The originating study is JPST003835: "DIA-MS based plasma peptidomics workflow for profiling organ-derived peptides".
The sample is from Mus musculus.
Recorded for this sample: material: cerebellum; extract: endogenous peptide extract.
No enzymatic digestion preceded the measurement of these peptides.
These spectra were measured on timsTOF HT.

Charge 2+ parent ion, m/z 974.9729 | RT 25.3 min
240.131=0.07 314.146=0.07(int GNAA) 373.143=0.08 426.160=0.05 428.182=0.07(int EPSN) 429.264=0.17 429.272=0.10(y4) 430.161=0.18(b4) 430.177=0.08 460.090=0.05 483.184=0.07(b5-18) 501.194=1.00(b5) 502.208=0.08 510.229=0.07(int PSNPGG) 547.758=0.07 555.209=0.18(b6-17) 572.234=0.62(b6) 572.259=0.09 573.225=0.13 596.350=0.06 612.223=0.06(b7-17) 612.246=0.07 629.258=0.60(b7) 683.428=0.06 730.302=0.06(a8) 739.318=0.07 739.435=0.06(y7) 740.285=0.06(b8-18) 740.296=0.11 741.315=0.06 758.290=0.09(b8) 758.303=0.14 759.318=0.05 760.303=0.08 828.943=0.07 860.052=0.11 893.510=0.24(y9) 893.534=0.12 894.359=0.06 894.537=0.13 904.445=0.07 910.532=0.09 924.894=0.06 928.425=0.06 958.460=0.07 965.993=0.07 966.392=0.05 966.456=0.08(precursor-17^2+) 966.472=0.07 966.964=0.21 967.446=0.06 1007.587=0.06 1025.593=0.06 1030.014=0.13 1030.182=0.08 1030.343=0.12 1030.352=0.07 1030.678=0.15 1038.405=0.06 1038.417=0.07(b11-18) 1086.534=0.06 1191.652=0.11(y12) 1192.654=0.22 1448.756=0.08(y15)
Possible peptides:
1) (+42.01)-SEGNAAGEPSNPGGPRPLLS [90%]
Calculated mass: 1947.9286 Da
Precursor mass error: +1.3 ppm
Protein's organism: Mus musculus
Measured neutral mass: 1947.931 Da
Residues whose order the peaks leave open: S1-N4, P9-N11, P12-G13, G14-R16, P17-S20